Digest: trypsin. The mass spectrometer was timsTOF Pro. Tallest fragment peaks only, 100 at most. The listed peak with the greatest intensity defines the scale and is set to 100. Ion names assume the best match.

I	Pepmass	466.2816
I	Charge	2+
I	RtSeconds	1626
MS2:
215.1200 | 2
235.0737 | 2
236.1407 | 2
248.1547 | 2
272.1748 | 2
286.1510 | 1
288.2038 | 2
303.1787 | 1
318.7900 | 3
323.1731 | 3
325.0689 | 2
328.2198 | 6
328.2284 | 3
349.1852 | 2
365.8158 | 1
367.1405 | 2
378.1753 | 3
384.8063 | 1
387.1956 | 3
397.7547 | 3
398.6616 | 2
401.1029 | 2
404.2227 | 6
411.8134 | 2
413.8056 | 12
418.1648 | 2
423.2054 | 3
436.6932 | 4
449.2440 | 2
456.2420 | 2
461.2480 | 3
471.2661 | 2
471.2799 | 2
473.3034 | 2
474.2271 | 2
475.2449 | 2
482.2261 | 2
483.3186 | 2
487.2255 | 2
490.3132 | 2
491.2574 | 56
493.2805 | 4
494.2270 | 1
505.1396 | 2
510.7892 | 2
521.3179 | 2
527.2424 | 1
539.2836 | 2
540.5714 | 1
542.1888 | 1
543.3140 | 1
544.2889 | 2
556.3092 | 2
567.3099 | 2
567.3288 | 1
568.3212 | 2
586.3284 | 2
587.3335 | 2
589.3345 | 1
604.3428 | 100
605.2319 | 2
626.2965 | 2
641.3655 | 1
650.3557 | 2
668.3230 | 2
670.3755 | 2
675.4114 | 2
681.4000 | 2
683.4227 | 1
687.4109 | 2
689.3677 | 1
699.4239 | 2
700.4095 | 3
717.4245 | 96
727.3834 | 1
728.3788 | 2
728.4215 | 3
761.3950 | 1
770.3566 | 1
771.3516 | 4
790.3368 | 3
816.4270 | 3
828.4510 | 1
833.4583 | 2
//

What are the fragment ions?
  303.1787 y3 +GAR
  404.2227 y4 +T
  491.2574 y5 +S
  604.3428 y6 +L
  717.4245 y7 +I
  328.2198 b3 +TLI
  286.1510 y3-NH3
  387.1956 y4-NH3
  474.2271 y5-NH3
  586.3284 y6-H2O
  699.4239 y7-H2O
  700.4095 y7-NH3

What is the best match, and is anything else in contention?
TLILSTGAR [99%]

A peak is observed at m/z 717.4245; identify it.
Ion y7 is the peak at m/z 717.4245: the last 7 residues (ILSTGAR), charge 1+.

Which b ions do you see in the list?
b3.

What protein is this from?
Thioredoxin reductase (CCNA_03013, A0A0H3CAI8), residues 316 to 324.